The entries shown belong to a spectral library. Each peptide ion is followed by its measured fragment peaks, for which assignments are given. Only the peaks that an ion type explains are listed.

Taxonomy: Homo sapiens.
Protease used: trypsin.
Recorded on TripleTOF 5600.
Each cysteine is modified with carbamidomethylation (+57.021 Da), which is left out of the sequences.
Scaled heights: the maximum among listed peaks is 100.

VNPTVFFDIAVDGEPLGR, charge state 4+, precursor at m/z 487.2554
197.0917 3 b2-NH3
286.1405 3 int(AVD)
298.1792 5 int(PTV)
345.2256 23 y3
376.1925 4 int(FDI)
394.2093 17 b4-H2O
399.2263 4 int(DIAV)
412.2228 5 b4
424.2674 5 y4-H2O
425.2552 10 y4-NH3
442.2780 100 y4
493.2758 18 b5-H2O
511.2961 5 b5
571.3253 5 y5
592.3210 3 int(PTVFF)
610.3348 4 y6-H2O
628.3461 30 y6
641.3204 4 b6-NH3
658.3485 6 b6
707.3411 19 int(PTVFFD)
725.3597 8 y7-H2O
743.3662 46 y7
842.4472 16 y8
913.4781 5 y9
920.4603 14 b8
Match confidence: 99%